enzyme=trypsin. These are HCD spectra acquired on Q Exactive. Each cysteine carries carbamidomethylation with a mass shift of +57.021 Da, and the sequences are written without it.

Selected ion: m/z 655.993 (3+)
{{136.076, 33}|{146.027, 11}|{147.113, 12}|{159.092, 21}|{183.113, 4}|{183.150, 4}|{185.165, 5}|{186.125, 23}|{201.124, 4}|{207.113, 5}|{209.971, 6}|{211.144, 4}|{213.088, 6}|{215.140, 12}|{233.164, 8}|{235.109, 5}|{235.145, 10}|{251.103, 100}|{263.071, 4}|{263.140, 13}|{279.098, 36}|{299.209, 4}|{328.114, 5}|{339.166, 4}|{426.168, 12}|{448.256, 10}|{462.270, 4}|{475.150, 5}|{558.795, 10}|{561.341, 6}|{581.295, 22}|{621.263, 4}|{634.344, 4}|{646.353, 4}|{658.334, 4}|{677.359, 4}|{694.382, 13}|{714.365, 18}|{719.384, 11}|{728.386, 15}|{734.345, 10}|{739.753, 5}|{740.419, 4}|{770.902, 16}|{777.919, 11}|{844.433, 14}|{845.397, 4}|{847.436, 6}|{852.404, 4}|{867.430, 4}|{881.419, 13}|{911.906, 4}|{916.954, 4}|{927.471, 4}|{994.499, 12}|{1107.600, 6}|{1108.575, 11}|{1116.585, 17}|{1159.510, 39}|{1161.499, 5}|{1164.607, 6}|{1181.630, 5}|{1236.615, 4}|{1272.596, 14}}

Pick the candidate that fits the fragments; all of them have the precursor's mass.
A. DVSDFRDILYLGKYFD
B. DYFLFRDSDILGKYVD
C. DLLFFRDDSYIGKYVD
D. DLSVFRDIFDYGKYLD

Answer: B

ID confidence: secure, 99%
Annotated peaks: 136.076 = immonium Y | 186.125 = GK internal | 235.145 = YV-CO internal | 251.103 = a2 | 263.140 = YV internal | 279.098 = b2 | 299.209 = LGK internal | 426.168 = b3 | 448.256 = GKYV internal | 462.270 = LGKY internal | 581.295 = y5 | 677.359 = y6-NH3 | 694.382 = y6 | 714.365 = y12(2+) | 770.902 = y13(2+) | 844.433 = y14(2+) | 867.430 = b14(2+) | 916.954 = b15(2+) | 1159.510 = b9 | 1272.596 = b10